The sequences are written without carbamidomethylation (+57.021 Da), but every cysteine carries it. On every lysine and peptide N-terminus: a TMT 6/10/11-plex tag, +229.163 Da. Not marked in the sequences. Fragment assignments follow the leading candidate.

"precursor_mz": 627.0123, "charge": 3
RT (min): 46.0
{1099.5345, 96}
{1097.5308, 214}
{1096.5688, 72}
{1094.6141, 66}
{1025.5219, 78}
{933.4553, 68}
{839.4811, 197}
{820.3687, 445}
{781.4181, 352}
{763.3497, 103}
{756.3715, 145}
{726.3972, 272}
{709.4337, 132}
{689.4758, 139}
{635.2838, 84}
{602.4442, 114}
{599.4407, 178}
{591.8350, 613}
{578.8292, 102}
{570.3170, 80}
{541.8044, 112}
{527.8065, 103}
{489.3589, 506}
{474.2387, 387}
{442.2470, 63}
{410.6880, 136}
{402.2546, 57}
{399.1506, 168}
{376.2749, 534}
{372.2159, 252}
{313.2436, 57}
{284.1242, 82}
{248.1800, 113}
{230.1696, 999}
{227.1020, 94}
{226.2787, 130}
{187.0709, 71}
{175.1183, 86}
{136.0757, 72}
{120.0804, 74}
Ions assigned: 376.2749 (y(1) +K); 489.3589 (y(2) +L); 602.4442 (y(3) +L); 689.4758 (y(4) +S); 635.2838 (b(3) +M(ox)EE); 763.3497 (b(4) +Q); 820.3687 (b(5) +G); 933.4553 (b(6) +L); 442.2470 (b(2)-CH4SO); 756.3715 (b(5)-CH4SO); 230.1696 (cleaved tag)
Candidate sequences: {"M(ox)EEQGLADASLLK": "near certain"}
PTMs: oxidation on M1
Formula: C75[13C]8H141N17[15N]2O27S
Backbone bonds with an ion: 8 of 12
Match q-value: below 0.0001
Source protein: Ataxin-10 (ATXN10, Q9UBB4)
Residues the ladder does not order: M1-E3, A7-A9

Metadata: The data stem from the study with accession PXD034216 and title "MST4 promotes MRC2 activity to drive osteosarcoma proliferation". This sample is of Homo sapiens origin. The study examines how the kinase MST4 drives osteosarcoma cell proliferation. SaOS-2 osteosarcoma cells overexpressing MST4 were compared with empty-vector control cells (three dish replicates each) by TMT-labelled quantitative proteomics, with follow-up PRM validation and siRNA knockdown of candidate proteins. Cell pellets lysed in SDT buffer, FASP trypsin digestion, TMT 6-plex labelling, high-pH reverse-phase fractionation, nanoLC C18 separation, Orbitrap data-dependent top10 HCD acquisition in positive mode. The sample: strain: SaOS-2; material: osteosarcoma cells; tmt mix: MST4 overexpression and empty vector control, three replicates each. Proteolysis was carried out with trypsin. Which instrument and fragmentation? Orbitrap Fusion and HCD.